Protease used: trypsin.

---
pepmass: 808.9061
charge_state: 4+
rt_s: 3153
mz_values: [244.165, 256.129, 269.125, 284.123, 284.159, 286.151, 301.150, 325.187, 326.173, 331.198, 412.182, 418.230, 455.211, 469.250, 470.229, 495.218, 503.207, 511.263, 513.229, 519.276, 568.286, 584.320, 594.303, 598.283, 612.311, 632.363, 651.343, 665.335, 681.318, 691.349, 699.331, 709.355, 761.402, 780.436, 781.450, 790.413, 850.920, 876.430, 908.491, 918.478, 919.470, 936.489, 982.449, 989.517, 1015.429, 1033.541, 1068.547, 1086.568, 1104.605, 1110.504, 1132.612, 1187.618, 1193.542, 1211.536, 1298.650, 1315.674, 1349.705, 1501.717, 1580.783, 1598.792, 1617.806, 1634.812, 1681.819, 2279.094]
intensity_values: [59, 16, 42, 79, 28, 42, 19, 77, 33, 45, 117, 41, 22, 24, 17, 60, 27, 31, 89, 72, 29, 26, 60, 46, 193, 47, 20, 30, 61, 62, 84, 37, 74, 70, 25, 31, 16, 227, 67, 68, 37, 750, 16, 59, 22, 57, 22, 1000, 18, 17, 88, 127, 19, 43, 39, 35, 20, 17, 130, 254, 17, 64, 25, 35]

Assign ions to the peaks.
y2 (244.165), internal TPG (256.129), b2-17 (269.125), internal PGE (284.123), internal PVS (284.159), b2 (286.151), internal PVQ (325.187), internal PID (326.173), y3 (331.198), internal PGEQ (412.182), y4 (418.230), internal PIDE (455.211), b4 (511.263), internal PGEQT (513.229), y5 (519.276), internal PVSEGQ (598.283), b5 (612.311), y6 (632.363), internal PQTPVQ (651.343), b6-18 (691.349), y7 (761.402), b7-18 (790.413), y8 (876.430), a8 (908.491), b8-18 (918.478), b8-17 (919.470), b8 (936.489), y9 (989.517), b9 (1033.541), y10 (1086.568), b10 (1132.612), y11 (1187.618), y12-17 (1298.650), y12 (1315.674), y15-18 (1580.783), y15 (1598.792), b15 (1634.812), y16-18 (1681.819), y22-18 (2279.094)

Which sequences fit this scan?
- ERPQTPVQPVSEGQTPGEQTPIDELTSSPK (very high)

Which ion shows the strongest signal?
For m/z 1086.568, the assignment is y10: the last 10 residues (PIDELTSSPK), charge 1+.

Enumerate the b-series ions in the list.
b2, b4, b5, b8, b9, b10 and b15.

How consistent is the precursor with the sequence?
Error in ppm: +1.8 (calculated m/z 808.9047).

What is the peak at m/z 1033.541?
That's b9 at m/z 1033.541, in other words the first 9 residues (ERPQTPVQP), charge 1+.